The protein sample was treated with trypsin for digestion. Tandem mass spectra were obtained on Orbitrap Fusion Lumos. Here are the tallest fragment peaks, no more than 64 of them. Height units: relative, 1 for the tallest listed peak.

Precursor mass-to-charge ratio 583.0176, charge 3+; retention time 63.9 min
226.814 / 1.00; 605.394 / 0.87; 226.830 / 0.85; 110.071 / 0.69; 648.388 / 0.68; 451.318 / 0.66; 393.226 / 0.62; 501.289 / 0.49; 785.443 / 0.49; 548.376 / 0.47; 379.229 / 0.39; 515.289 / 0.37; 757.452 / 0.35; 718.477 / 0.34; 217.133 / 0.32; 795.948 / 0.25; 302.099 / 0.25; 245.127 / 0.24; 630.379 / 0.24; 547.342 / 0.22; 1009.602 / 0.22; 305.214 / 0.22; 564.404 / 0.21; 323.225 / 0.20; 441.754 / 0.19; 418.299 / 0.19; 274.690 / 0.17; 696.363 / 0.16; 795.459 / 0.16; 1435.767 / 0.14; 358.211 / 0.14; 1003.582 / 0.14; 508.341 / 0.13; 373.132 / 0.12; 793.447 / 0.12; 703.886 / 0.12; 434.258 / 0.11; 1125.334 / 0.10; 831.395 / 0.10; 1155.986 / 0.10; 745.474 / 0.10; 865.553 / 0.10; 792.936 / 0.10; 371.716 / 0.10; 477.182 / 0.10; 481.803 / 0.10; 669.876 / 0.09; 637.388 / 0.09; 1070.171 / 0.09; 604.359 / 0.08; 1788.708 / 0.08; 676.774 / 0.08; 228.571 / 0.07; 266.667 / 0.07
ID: (+304.21)-LQ(+0.98)THPFLGPK(+304.21)
Certainty: 99%
Mods: a TMTpro tag on the N-terminus, deamidation on Q2 and a TMTpro tag on K10 | Elemental formula: C70[13C]14H133N15[15N]4O20 | Calculated monoisotopic mass: 1746.0325 Da | Precursor mass error: -0.9 ppm | Explained intensity: 54% | Backbone bonds with an ion: 9 of 9
Matched peaks: imm. H = 110.071, PF-28 internal = 217.133, PF internal = 245.127, y2^2+ = 274.690, whole tag = 305.214, PFL internal = 358.211, b4^2+ = 393.226, b1 = 418.299, b5^2+ = 441.754, y1 = 451.318, y6^2+ = 481.803, b6^2+ = 515.289, b2 = 547.342, y2 = 548.376, y3 = 605.394, b3-18 = 630.379, b3 = 648.388, y4 = 718.477, a4 = 757.452, b4 = 785.443, y5 = 865.553